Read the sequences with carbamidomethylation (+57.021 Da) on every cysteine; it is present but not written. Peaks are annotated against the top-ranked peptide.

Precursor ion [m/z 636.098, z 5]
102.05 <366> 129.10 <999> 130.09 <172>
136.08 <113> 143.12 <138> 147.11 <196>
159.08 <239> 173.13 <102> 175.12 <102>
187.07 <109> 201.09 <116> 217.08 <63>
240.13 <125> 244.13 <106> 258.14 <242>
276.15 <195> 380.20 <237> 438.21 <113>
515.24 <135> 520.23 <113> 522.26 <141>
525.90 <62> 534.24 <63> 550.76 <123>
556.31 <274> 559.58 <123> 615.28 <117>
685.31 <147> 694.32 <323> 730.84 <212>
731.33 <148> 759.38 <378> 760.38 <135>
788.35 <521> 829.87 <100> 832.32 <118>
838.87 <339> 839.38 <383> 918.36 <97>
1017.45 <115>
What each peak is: y1-H2O 129.10; y13²⁺ 788.35; y14²⁺ iso1 839.38; y6 759.38; imm E 102.05; y14²⁺ 838.87; b13²⁺ 694.32; b5 556.31; y2-H2O 258.14; internal TG 159.08; y6²⁺ 380.20; y12²⁺ 730.84; y1 147.11; y2 276.15; y1-NH3 130.09; b13-H2O²⁺ 685.31; b9²⁺ 515.24; y14³⁺ 559.58; b10²⁺ 550.76; b11²⁺ 615.28; internal AE 201.09; internal DA 187.07; b2 244.13; y14-H2O²⁺ 829.87; y4 534.24; internal TD 217.08; y13³⁺ 525.90
Top hit: KDQALKDDDAETGLTDGEEKEEPKEEEK
Conf.: probable
Mods: none
Theoretical neutral mass: 3175.4528 Da
Explained intensity: 80%
Cleavages seen: 13 of 27
Source protein: Synaptotagmin-1 (SYT1, P21579)
Position in protein: 115-142
Taxon: Homo sapiens
Neutral mass: 3175.454 Da

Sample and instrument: The sample derives from Homo sapiens. Sample conditions: run type: fraction series; material: post-mortem brain tissue; clinical group: dementia; fraction: ERLIC fraction 18. Fragmentation = HCD.